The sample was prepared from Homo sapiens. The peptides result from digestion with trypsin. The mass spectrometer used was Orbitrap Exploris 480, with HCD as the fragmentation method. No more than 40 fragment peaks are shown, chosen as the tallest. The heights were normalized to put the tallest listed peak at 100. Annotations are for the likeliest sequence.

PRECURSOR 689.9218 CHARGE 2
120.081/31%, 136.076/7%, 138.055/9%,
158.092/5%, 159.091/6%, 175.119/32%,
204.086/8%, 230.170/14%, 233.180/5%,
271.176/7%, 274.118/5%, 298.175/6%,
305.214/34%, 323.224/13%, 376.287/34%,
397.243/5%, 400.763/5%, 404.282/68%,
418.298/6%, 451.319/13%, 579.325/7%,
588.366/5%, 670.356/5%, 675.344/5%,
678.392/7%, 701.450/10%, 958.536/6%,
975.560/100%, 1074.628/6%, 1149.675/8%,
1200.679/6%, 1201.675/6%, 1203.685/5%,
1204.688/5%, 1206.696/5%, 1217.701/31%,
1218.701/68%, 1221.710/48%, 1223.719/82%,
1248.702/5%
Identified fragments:
y1	175.119
y5	579.325
y6	678.392
y9	975.560
b1	404.282
b3	588.366
b4	701.450
y1-NH3	158.092
y2-NH3	271.176
y9-NH3	958.536
a1	376.287
internal PSL	298.175
internal PSLV	397.243
imm. F	120.081
intact tag	305.214
Leading candidate: (+304.21)-VPSLVGSFIR
Confidence: 99%
Modified residues: a TMTpro tag on the N-terminus | Error: -1.0 ppm | Share of listed intensity explained: 49% | Protein: Glutathione S-transferase omega-1 (GSTO1, P78417) | Precursor neutral mass: 1377.829 Da | Order not shown by the fragments: P2-S3, G6-I9